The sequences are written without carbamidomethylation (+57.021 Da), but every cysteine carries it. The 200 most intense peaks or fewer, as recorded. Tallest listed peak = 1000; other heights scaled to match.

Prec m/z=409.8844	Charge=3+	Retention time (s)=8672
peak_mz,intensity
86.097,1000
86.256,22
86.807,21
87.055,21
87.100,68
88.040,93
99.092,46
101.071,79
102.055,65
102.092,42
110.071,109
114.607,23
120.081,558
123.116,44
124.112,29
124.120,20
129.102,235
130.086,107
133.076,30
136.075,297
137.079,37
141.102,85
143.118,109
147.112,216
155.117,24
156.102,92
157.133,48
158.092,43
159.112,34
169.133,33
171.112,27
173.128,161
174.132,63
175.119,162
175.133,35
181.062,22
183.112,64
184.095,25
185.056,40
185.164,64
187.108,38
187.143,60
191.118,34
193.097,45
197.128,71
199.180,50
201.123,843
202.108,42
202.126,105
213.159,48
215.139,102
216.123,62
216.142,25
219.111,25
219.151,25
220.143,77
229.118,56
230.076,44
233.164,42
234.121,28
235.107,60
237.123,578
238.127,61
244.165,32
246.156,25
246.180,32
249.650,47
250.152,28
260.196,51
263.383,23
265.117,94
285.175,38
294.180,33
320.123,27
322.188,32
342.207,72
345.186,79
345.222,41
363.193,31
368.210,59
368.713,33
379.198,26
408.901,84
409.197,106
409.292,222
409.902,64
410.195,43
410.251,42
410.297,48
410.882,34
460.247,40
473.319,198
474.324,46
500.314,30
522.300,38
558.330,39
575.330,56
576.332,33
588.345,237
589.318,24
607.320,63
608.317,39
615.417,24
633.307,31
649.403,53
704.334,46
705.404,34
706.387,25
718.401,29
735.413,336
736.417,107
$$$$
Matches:
  DITYFDGLRK (confident, 98%)
Mass error: +1.5 ppm; Intensity explained: 58%; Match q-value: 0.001; Measured neutral mass: 1226.631 Da; Order taken from the database: D1-I2, T3-Y4, G7-R9
Ion assignments:
- 86.097: immonium L/I
- 88.040: a1
- 120.081: immonium F
- 129.102: y1-H2O
- 130.086: y1-NH3
- 136.075: immonium Y
- 137.079: immonium Y iso1
- 143.118: GL-CO internal
- 147.112: y1
- 171.112: GL internal
- 187.143: IT-CO internal
- 197.128: IT-H2O internal
- 201.123: a2
- 202.126: a2 iso1
- 215.139: IT internal
- 216.142: IT internal iso1
- 229.118: b2
- 237.123: TY-CO internal
- 238.127: TY-CO internal iso1
- 265.117: TY internal
- 320.123: FDG internal
- 368.210: y6++
- 368.713: y6++ iso1
- 473.319: y4
- 474.324: y4 iso1
- 588.345: y5
- 735.413: y6
- 736.417: y6 iso1

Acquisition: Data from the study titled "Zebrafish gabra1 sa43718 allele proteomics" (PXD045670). The biological material was derived from Danio rerio. Proteins were subjected to digestion with trypsin. Measured on Q Exactive.